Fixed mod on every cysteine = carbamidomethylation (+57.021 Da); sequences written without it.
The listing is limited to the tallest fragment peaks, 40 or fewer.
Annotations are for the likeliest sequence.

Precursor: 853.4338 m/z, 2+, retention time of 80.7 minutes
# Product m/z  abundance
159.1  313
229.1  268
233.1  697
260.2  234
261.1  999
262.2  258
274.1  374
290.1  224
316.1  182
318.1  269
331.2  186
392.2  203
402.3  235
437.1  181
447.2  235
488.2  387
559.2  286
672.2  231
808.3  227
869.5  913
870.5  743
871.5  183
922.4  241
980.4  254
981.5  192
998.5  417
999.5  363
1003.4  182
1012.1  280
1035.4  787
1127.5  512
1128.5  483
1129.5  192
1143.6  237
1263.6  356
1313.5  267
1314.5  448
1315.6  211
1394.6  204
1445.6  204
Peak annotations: 260.2: y2, 331.2: y3, 402.3: y4, 869.5: y8, 998.5: y9, 1127.5: y10, 1313.5: y11, 261.1: b2, 392.2: b3, 1445.6: b12, 980.4: y9-H2O, 233.1: a2, 808.3: a6, 159.1: Imm-W
Interpretation: LFMWEEPEIQAALK picked at isotope +1
Probability correct: 45%
Could also be: LFMWEEPEIQ[+0.9840]AALK, 35%; something else, 20%
Protein match: C->U-editing enzyme APOBEC-2 (APOBEC2, Q9Y235)

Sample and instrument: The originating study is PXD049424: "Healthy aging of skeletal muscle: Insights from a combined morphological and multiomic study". Sample: Homo sapiens. Conditions of this sample: material: skeletal muscle biopsy; clinical group: healthy (no neuromuscular disorder); extract: whole tissue protein lysate, tryptic digest. For digestion, trypsin was used. These are HCD spectra acquired on Orbitrap Fusion Lumos. Fragments were measured at unit resolution, so match them within 0.5 m/z.